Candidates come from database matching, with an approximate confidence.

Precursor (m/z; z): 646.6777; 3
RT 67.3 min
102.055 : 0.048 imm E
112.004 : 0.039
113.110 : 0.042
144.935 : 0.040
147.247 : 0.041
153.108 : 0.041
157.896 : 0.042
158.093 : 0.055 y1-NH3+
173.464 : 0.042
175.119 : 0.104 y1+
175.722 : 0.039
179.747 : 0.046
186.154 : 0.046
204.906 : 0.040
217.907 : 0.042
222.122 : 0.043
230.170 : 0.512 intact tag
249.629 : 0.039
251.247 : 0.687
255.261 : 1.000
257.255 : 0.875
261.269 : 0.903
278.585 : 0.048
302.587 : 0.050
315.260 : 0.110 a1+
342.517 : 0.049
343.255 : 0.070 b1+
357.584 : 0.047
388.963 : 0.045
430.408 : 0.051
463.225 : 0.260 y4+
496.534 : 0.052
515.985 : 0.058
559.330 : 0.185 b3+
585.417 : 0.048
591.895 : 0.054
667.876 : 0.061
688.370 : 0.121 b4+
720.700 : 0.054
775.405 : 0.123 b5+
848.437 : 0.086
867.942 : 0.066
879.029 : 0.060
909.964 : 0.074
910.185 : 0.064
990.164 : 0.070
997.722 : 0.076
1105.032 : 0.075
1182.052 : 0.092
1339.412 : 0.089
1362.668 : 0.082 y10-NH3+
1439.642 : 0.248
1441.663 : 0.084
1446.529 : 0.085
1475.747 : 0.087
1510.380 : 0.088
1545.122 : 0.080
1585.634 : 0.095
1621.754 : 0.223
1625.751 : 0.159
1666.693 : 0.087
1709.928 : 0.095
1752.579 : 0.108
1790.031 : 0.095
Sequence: [+229.1629]-ITDESVK[+229.1629]EDNSSR
Estimated probability: 90%
Could also be: n/a
Mods: a TMT 6/10/11-plex tag on the N-terminus and a TMT 6/10/11-plex tag on K7
Formula: C74[13C]8H138N20[15N]2O31
Calculated mass: 1937.0107 Da
Precursor error: +0.3 ppm
Backbone bonds with an ion: 6 of 12
From protein: EXPERA domain-containing protein (MGAL_10B010158, A0A8B6F5E8)
Location: 238-250
Species: Mytilus galloprovincialis
Neutral mass: 1937.011 Da

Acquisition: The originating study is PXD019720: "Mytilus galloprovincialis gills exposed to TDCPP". The material is from Mytilus galloprovincialis. Sample details: run type: fraction series; material: gills; mixed conditions: control, solvent control (acetone) and TDCPP 10 µg/L at 7 and 28 days; extract: high pH reversed-phase peptide fraction; fraction: fraction 2. Peptides were generated by digestion with trypsin. Instrument: LTQ Orbitrap Elite.